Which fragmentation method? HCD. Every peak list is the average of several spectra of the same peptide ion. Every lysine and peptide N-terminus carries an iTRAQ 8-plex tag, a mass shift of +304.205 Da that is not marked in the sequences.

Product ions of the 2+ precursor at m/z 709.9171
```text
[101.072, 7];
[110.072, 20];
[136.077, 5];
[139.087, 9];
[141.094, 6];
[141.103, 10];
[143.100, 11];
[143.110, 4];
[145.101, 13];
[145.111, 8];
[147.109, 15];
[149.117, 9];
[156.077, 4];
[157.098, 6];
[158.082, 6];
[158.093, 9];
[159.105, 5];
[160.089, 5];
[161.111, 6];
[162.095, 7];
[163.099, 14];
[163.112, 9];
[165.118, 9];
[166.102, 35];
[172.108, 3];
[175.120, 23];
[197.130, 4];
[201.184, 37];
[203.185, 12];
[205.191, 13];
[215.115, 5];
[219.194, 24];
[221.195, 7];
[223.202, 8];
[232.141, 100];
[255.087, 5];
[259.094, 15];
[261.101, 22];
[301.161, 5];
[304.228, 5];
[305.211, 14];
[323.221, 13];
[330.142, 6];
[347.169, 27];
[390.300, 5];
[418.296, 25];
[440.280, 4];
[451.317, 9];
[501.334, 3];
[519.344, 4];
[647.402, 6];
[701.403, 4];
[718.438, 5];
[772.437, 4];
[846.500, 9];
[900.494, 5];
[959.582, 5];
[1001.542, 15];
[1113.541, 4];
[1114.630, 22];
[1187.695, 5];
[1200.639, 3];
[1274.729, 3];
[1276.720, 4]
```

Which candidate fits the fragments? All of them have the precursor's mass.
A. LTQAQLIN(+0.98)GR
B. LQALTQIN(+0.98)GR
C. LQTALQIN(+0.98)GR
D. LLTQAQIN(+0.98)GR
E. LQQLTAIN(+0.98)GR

The peptide is LTQAQLIN(+0.98)GR (A).

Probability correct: 99%
Identified fragments:
101.072: immonium Q
158.093: y1-NH3
175.120: y1
215.115: y2-NH3
232.141: y2
305.211: tag ion
330.142: y3-NH3
347.169: y3
390.300: a1
418.296: b1
501.334: b2-H2O
519.344: b2
647.402: b3
701.403: y6
718.438: b4
772.437: y7
846.500: b5
900.494: y8
959.582: b6
1001.542: y9
1187.695: b8